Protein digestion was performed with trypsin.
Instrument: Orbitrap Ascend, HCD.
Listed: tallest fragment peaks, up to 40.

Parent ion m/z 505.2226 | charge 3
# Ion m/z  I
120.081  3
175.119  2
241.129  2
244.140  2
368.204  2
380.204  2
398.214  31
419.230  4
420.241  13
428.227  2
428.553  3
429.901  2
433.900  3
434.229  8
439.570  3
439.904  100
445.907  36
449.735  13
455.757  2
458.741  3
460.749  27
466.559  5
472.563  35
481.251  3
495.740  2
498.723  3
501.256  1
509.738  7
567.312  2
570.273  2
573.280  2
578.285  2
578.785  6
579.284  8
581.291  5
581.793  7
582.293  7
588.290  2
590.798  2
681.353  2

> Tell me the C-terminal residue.
The residue is arginine (R).

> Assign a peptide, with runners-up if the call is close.
(tmtpro)-DFNRT(ph)PGS(ph)R (99%)

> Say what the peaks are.
120.081,imm(F)
175.119,y1
244.140,y2-H3PO4
398.214,y4-H3PO4
419.230,b4++
420.241,b1
460.749,b5-H3PO4++
472.563,p-H3PO4+++
498.723,y8-H3PO4++
509.738,b5++
567.312,b2
681.353,b3

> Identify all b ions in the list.
b1, b2, b3, b4 and b5.

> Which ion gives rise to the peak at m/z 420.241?
At m/z 420.241 the ion is b1, which denotes the first residue (D), charge 1+.

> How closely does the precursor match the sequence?
The theoretical value, m/z 505.2222, yields a relative error of +0.8 ppm.